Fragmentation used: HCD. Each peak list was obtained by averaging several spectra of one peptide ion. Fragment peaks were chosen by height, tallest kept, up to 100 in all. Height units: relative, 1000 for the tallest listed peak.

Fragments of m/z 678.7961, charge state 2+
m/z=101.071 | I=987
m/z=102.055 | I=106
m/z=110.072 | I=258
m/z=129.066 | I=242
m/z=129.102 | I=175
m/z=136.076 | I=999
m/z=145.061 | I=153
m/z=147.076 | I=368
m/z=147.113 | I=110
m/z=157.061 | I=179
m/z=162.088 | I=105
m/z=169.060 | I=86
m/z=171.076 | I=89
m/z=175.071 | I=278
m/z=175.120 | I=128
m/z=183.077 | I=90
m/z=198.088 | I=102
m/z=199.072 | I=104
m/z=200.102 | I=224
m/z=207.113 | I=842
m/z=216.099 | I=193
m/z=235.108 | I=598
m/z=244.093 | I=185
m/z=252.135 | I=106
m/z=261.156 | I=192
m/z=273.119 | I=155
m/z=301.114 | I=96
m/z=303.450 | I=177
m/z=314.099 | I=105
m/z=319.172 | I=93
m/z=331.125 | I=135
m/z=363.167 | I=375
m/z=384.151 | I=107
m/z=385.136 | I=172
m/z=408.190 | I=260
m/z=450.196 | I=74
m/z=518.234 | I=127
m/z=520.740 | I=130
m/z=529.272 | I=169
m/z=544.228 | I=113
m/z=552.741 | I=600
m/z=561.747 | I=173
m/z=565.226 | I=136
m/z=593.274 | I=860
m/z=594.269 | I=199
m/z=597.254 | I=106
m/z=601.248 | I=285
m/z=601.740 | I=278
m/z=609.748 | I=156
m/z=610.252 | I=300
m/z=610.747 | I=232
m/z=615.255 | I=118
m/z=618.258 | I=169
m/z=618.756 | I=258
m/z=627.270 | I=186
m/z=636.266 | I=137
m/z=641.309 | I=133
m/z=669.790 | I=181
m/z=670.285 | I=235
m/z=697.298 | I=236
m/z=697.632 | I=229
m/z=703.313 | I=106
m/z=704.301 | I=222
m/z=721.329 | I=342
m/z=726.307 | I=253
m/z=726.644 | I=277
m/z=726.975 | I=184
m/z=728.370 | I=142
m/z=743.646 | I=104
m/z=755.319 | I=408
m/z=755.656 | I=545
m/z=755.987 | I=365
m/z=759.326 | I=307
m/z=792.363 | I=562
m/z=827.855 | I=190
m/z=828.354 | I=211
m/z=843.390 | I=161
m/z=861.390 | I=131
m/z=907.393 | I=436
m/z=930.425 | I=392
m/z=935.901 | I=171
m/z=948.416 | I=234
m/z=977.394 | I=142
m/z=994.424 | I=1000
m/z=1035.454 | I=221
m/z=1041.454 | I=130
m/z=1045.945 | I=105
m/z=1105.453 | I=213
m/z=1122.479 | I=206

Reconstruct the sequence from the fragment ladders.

The precursor sits at m/z 678.7961 with charge 2+, so the neutral mass is 1355.578 Da.

y series, C-terminal end first, starting from the mass of water plus a proton (19.018):
y1 147.113: +128.095 = K
y2 261.156: +114.043 = N
y3 408.190: +147.034 = M(+15.99)
y5 593.274: +185.084 = perhaps A + N, or G + Q (order unknown)
y6 721.329: +128.055 = Q
y7 792.363: +71.034 = A
y8 907.393: +115.030 = D
y9 994.424: +87.031 = S
y10 1122.479: +128.055 = Q
Step from the final y ion to the whole peptide (MH+): 234.11 = perhaps A + Y, or F + S, or H + P (order unknown)

We read the b series from the N-terminus, starting from a proton (1.007):
b2 235.108: +234.101 = perhaps A + Y, or F + S, or H + P (order unknown)
b3 363.167: +128.059 = Q
b4 450.196: +87.029 = S
b5 565.226: +115.030 = D
b6 636.266: +71.040 = A

Result: <234.101>QSDAQ<185.084>M(ox)NK, incomplete where a mass is shown.

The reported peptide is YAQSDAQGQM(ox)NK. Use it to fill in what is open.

YA accounts for the 234.101 gap (calc. 234.100).
GQ accounts for the 185.084 gap (calc. 185.080).
Peptide mass: 1355.578 Da (calculated).

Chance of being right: 99%
Peaks accounted for:
- 147.113: y1 +K
- 261.156: y2 +N
- 408.190: y3 +M(ox)
- 593.274: y5 +GQ
- 721.329: y6 +Q
- 792.363: y7 +A
- 907.393: y8 +D
- 994.424: y9 +S
- 1122.479: y10 +Q
- 561.747: y10(2+)
- 597.254: y11(2+) +A
- 235.108: b2 +YA
- 363.167: b3 +Q
- 450.196: b4 +S
- 565.226: b5 +D
- 636.266: b6 +A
- 129.102: y1-H2O
- 518.234: y4-H2O
- 529.272: y5-CH4SO
- 704.301: y6-NH3
- 728.370: y7-CH4SO
- 843.390: y8-CH4SO
- 930.425: y9-CH4SO
- 977.394: y9-NH3
- 1105.453: y10-NH3
- 552.741: y10-H2O(2+)
- 618.258: b6-H2O
- 207.113: a2
- 669.790: parent-H2O(2+)
- 670.285: parent-NH3(2+)
- 198.088: int QS-H2O
- 200.102: int AQ
- 216.099: int QS
- 331.125: int QSD
- 101.071: Imm-Q
- 136.076: Imm-Y
- 594.269: y5 isotope